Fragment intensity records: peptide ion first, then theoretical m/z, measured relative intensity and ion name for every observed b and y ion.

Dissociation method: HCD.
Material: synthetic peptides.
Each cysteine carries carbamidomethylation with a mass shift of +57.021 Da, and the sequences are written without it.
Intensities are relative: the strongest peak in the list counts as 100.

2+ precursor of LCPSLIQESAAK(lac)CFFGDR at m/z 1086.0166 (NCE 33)
175.1190	100	y1
347.1674	38	y3
494.2358	26	y4
641.3042	44	y5

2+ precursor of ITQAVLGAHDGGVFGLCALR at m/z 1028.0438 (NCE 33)
175.1190	19	y1
215.1390	3	b2
288.2030	3	y2
343.1976	18	b3
359.2401	6	y3
414.2347	51	b4
513.3031	18	b5
519.2708	8	y4
626.3872	3	b6
632.3549	3	y5
651.3246	17	y12 2+
683.4086	4	b7
686.8431	4	y13 2+
689.3763	17	y6
715.3539	11	y14 2+
754.4457	2	b8
771.8959	18	y15 2+
821.4301	10	y16 2+
836.4447	21	y7
856.9487	8	y17 2+
891.5047	4	b9
935.5131	6	y8
971.5018	8	y19 2+
1006.5316	7	b10
1049.5560	75	y10
1063.5531	3	b11
1164.5830	53	y11
1219.6429	3	b13
1301.6420	60	y12
1372.6791	29	y13
1429.7004	100	y14
1542.7845	69	y15
1641.8530	17	y16
1712.8901	5	y17
1767.8846	3	b18

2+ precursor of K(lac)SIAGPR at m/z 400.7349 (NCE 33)
175.1190	100	y1
272.1717	10	y2
288.1554	5	b2
329.1932	3	y3
400.2303	6	y4
401.2395	9	b3
513.3143	4	y5
600.3464	7	y6
626.3508	10	b6

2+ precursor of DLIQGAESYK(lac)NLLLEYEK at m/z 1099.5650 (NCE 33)
147.1128	27	y1
229.1183	100	b2
276.1554	19	y2
342.2024	36	b3
439.2187	49	y3
470.2609	7	b4
568.2613	38	y4
598.3195	9	b6
681.3454	53	y5
736.3876	39	y11 2+
794.4294	30	y6
907.5135	23	y7
1021.5565	32	y8
1221.6725	31	y9
1384.7358	20	y10
1471.7679	32	y11
1600.8104	16	y12
1671.8475	7	y13
1728.8690	24	y14

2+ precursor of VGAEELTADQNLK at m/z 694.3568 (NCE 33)
147.1128	31	y1
157.0972	37	b2
228.1343	37	b3
260.1969	9	y2
357.1768	12	b4
374.2398	14	y3
486.2195	8	b5
502.2984	22	y4
599.3035	3	b6
617.3253	25	y5
688.3624	49	y6
771.3883	6	b8
789.4101	100	y7
902.4942	58	y8
1031.5367	42	y9
1160.5793	19	y10
1231.6165	6	y11
1288.6379	19	y12

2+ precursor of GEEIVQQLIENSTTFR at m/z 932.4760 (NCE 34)
175.1190	48	y1
187.0713	76	b2
316.1139	100	b3
322.1874	10	y2
423.2350	10	y3
429.1980	35	b4
524.2827	12	y4
528.2664	12	b5
611.3148	14	y5
656.3250	4	b6
725.3577	36	y6
854.4003	71	y7
967.4843	77	y8
1080.5684	78	y9
1208.6270	60	y10
1336.6855	78	y11
1435.7540	52	y12
1548.8380	6	y13

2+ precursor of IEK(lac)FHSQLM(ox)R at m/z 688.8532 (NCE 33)
175.1190	37	y1
243.1339	23	b2
322.1544	5	y2
394.1976	27	y6 2+
435.2384	10	y3
443.2500	100	b3
467.7318	8	y7 2+
563.2970	13	y4
567.7899	48	y8 2+
590.3184	22	b4
632.3112	40	y9 2+
650.3290	65	y5
727.3774	20	b5
787.3879	71	y6
814.4094	8	b6
934.4564	52	y7
942.4680	6	b7
1055.5520	6	b8
1134.5724	13	y8

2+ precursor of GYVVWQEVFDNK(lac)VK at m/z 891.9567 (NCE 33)
147.1128	52	y1
221.0921	76	b2
246.1812	12	y2
320.1605	100	b3
419.2289	14	b4
560.3402	30	y4
675.3672	18	y5
822.4356	38	y6
863.4460	19	y13 2+
921.5040	18	y7
961.4778	12	b8
1050.5466	22	y8
1178.6052	13	y9
1364.6844	20	y10

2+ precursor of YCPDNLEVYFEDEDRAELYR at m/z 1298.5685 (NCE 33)
175.1190	87	y1
324.1013	69	b2
338.1823	26	y2
451.2664	31	y3
651.3461	41	y5
807.4471	53	y6
852.8969	34	y13 2+
1030.9816	100	y16 2+
1051.5167	50	y8

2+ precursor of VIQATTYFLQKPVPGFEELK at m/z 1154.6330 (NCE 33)
147.1128	11	y1
213.1598	10	b2
260.1969	15	y2
341.2183	33	b3
412.2554	12	b4
819.4247	100	y7
924.4825	10	b8
1015.5459	62	y9
1143.6409	24	y10
1384.7834	11	y12
1531.8519	10	y13

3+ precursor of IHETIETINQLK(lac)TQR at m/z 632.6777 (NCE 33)
175.1190	49	y1
251.1503	21	b2
303.1775	16	y2
359.2163	4	y5 2+
380.1928	18	b3
404.2252	57	y3
412.7111	5	b7 2+
480.2671	5	y7 2+
481.2405	22	b4
590.3038	13	b10 2+
594.3246	24	b5
604.3413	100	y4
717.4254	75	y5
723.3672	27	b6
824.4149	39	b7
845.4839	31	y6
937.4989	11	b8
959.5269	76	y7
1051.5419	24	b9
1072.6110	5	y8
1179.6005	7	b10

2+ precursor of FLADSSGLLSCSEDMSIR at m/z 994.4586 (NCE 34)
175.1190	100	y1
261.1598	41	b2
288.2030	16	y2
447.2238	12	b4
506.2755	27	y4
621.3025	10	y5
1084.4398	62	y9
1197.5238	43	y10
1367.6147	16	b13
1367.6294	16	y12
1454.6614	19	y13
1541.6934	19	y14
1727.7574	13	y16

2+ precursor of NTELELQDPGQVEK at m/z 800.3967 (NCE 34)
147.1128	29	y1
216.0979	51	b2
276.1554	4	y2
345.1405	15	b3
375.2238	12	y3
458.2245	5	b4
507.2667	11	y9 2+
657.3566	100	y6
772.3835	9	y7
900.4421	6	y8
1013.5262	14	y9
1142.5688	9	y10
1255.6528	7	y11